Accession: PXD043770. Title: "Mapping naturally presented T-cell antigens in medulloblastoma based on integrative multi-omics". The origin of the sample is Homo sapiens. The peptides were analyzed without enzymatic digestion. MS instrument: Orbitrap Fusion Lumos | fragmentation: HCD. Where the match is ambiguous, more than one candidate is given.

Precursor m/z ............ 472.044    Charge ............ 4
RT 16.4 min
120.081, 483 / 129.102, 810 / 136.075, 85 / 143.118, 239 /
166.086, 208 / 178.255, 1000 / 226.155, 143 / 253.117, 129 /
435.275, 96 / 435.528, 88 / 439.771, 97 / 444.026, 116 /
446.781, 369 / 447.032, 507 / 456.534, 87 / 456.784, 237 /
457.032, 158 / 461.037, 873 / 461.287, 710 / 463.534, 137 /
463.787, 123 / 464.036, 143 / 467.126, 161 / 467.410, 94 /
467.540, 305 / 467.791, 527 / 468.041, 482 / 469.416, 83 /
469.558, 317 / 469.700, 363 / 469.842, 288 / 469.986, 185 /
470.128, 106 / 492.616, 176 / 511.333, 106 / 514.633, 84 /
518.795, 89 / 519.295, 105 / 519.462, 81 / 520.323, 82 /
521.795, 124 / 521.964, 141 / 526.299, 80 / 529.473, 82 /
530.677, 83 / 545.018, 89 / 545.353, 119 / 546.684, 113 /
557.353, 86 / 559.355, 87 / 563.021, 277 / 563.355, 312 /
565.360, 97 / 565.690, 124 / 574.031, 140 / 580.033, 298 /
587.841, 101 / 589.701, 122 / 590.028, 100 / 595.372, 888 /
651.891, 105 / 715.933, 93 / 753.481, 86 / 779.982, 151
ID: TPKKKKKRFSFKKSF
Chance of being right: 0.99
Other candidates: -
Calculated monoisotopic mass: 1884.1462 Da; Share of listed intensity explained: 37%; Source protein: Myristoylated alanine-rich C-kinase substrate (MARCKS, P29966); Location: 150-164; Residues the ladder does not order: K7-K13
Peak identities: 120.081 = immonium F, 166.086 = y1, 253.117 = y2, 446.781 = y14++++, 447.032 = y14++++ isotope, 467.540 = precursor-H2O++++, 467.791 = precursor-NH3++++, 468.041 = precursor-NH3++++ isotope, 520.323 = y12+++, 545.018 = b13+++, 545.353 = b13+++ isotope, 563.021 = y13+++, 563.355 = y13+++ isotope, 574.031 = b14+++, 587.841 = y9++, 595.372 = y14+++, 651.891 = y10++, 715.933 = y11++, 779.982 = y12++